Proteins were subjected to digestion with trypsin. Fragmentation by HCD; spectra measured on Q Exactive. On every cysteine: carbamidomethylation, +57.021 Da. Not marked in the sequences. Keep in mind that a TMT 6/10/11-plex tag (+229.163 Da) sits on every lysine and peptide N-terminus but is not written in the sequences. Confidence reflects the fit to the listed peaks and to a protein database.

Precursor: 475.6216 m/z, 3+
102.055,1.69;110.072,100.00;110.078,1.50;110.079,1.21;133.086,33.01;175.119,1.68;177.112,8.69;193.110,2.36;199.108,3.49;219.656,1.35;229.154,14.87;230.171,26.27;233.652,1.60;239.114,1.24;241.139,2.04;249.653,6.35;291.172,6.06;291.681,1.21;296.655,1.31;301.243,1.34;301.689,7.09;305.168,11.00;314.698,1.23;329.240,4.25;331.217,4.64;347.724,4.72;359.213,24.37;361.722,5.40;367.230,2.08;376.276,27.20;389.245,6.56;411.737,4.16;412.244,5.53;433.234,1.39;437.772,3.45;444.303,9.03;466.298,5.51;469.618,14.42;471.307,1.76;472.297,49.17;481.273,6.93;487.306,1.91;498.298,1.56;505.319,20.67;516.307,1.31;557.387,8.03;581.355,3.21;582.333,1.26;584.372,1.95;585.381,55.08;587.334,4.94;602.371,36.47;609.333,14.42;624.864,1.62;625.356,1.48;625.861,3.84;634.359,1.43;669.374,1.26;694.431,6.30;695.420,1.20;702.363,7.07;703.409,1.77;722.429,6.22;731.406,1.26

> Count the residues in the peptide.
The peptide is 8 residues long.

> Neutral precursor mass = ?
The neutral mass is 1423.843 Da, from (m/z − 1.00728) × 3.

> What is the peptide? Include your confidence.
- ELLHTPEK 99%

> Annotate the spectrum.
{"102.055": "imm(E)", "110.072": "imm(H)", "199.108": "int. TP", "230.171": "intact tag", "239.114": "int. HT", "301.689": "y3^2+", "331.217": "a1", "359.213": "b1", "361.722": "b4^2+", "376.276": "y1", "411.737": "y5-H2O^2+", "412.244": "b5^2+", "444.303": "a2", "469.618": "prec-H2O^3+", "472.297": "b2", "487.306": "y2-H2O", "505.319": "y2", "557.387": "a3", "585.381": "b3", "602.371": "y3"}

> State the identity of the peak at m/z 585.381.
m/z 585.381 represents b3, namely the first 3 residues (ELL), charge 1+.

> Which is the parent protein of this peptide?
Epoxide hydrolase 1 (EPHX1, P07099), residues 404 to 411.

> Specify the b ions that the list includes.
b1, b2, b3, b4 and b5.